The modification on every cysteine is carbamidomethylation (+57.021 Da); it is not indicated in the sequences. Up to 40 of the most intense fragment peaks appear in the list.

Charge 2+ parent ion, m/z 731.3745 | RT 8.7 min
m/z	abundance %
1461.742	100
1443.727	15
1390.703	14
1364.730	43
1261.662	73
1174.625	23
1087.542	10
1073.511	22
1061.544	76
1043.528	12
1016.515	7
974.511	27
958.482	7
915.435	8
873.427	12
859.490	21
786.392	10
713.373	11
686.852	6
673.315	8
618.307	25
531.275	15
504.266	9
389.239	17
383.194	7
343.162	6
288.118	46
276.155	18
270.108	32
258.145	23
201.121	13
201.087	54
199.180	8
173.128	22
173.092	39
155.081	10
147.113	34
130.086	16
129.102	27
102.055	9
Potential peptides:
1. AESLSDKLNDLEK - 99%
PTMs: none; Error: -1.0 ppm; Explained intensity: 81%; Neutral mass: 1460.734 Da
Fragment matches: 102.06 = immonium E, 129.10 = y1-H2O, 130.09 = y1-NH3, 147.11 = y1, 173.09 = a2, 201.09 = b2, 258.15 = y2-H2O, 270.11 = b3-H2O, 276.16 = y2, 288.12 = b3, 343.16 = internal LND, 383.19 = b4-H2O, 389.24 = y3, 504.27 = y4, 531.28 = y9^2, 618.31 = y5, 686.85 = y12-H2O^2, 859.49 = y7, 958.48 = b9, 974.51 = y8, 1043.53 = y9-H2O, 1061.54 = y9, 1073.51 = b10, 1174.63 = y10, 1261.66 = y11, 1390.70 = y12, 1461.74 = precursor

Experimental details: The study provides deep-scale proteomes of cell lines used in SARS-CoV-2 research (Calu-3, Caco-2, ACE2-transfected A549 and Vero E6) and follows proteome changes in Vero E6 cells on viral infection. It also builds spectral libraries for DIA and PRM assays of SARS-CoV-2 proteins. Protein digestion was performed with trypsin. The mass spectrometer was Orbitrap Fusion Lumos.